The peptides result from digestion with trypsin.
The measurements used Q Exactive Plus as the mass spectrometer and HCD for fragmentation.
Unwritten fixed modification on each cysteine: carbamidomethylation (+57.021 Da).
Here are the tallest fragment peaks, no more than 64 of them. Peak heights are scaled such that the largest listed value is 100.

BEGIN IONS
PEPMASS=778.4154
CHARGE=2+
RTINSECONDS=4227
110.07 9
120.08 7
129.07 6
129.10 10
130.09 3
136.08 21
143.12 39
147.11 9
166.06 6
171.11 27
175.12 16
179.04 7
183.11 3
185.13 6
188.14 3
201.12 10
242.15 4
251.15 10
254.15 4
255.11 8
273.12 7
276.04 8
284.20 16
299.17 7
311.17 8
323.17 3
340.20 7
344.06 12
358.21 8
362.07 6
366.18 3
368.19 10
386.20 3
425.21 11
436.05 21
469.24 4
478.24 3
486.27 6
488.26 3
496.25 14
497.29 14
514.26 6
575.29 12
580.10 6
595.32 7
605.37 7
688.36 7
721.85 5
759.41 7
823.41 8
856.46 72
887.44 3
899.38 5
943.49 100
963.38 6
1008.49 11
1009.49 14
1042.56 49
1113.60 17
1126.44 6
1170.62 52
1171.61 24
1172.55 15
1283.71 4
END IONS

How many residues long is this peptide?
18 residues in total.

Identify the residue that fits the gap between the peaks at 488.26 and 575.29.
The gap equals 87.03 and corresponds to serine (S), which has a residue mass of 87.03.

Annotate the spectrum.
175.12 y1+, 488.26 y5+, 575.29 y6+, 759.41 y8+, 856.46 y9+, 943.49 y10+, 1042.56 y11+, 1113.60 y12+, 1170.62 y13+, 1283.71 y14+, 129.07 b2+, 273.12 b4+, 386.20 b5+, 514.26 b7+, 255.11 b4-H2O+, 368.19 b5-H2O+, 425.21 b6-H2O+, 496.25 b7-H2O+, 595.32 b8-H2O+, 358.21 a5+, 486.27 a7+, 143.12 internal-LG-CO, 171.11 internal-LG, 183.11 internal-SL-H2O, 185.13 internal-AL, 201.12 internal-SL, 242.15 internal-LGA

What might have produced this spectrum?
1) AGGSLGAVSPALSGGQAR (prob. 0.99)

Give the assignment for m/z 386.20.
What appears at m/z 386.20 is b5+, namely the first 5 residues (AGGSL), charge 1+.

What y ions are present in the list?
y1, y5, y6, y8, y9, y10, y11, y12, y13 and y14.